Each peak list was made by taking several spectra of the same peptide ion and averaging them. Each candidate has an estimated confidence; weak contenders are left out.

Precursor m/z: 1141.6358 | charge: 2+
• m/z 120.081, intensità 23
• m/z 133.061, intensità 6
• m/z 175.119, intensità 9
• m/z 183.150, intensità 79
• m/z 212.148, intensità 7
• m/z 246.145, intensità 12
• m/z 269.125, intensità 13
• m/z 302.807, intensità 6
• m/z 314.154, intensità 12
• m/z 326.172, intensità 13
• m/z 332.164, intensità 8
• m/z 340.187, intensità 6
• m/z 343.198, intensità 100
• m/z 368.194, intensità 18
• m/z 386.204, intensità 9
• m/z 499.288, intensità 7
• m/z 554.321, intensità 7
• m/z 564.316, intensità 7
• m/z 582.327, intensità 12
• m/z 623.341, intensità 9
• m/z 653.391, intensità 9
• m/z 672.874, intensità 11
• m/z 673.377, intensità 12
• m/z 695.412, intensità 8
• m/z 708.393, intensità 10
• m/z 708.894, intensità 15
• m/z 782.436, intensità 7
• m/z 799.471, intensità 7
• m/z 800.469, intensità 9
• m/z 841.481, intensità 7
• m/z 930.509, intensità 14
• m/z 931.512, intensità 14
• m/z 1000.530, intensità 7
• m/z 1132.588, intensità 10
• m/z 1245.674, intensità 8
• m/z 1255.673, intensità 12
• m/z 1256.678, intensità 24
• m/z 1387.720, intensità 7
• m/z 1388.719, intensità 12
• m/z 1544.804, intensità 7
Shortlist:
#1 NATVITLQPLETLVFEAVPIN [0.90]
Modifications: none; Stretches of unproven order: N1-V4, T6-Q8, P9-V18
Peak labels:
120.081,imm F
133.061,y1
246.145,y2
269.125,b3-H2O
326.172,y3-NH3
340.187,internal PLE
343.198,y3
368.194,b4-H2O
386.204,b4
499.288,b5
554.321,internal PLETL
582.327,b6-H2O
653.391,internal PLETLV
695.412,b7-H2O
841.481,b8

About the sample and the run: The sample comes from Escherichia coli. Peptides were fragmented with HCD.